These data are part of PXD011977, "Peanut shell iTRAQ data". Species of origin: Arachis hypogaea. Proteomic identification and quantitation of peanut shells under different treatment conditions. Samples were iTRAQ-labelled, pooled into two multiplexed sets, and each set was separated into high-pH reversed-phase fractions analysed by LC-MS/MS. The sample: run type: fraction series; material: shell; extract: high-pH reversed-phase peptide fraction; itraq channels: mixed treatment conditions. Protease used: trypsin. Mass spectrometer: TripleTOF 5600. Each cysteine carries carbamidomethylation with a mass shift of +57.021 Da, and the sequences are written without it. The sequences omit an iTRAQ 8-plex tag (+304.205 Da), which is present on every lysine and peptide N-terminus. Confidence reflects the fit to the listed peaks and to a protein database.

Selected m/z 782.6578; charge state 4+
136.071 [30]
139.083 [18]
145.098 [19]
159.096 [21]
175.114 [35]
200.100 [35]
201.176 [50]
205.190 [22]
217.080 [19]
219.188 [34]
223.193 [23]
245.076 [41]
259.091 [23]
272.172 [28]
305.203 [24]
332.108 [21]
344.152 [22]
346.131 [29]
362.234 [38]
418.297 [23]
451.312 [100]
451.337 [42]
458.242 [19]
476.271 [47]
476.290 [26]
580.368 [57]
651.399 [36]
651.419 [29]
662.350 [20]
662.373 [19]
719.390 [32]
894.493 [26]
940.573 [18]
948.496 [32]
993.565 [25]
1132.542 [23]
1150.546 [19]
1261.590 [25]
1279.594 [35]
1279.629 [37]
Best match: GNWGTQSDEIAQVTDEVVNEAEK (99%)
PTMs: only the fixed ones
Theoretical neutral mass: 3126.5567 Da
Mass error: +14.5 ppm
Share of listed intensity explained: 47%
Backbone bonds with an ion: 12 of 22
Neutral mass: 3126.602 Da
Order not shown by the fragments: T5-Q6, S7-D8, I10-V17, N19-E20
Peaks accounted for: 451.312 -> y1, 580.368 -> y2, 651.399 -> y3, 894.493 -> y5, 993.565 -> y6, 362.234 -> b1, 476.271 -> b2, 662.350 -> b3, 719.390 -> b4, 948.496 -> b6, 1150.546 -> b8, 1279.594 -> b9, 1132.542 -> b8-H2O, 1261.590 -> b9-H2O, 245.076 -> int DE, 332.108 -> int SDE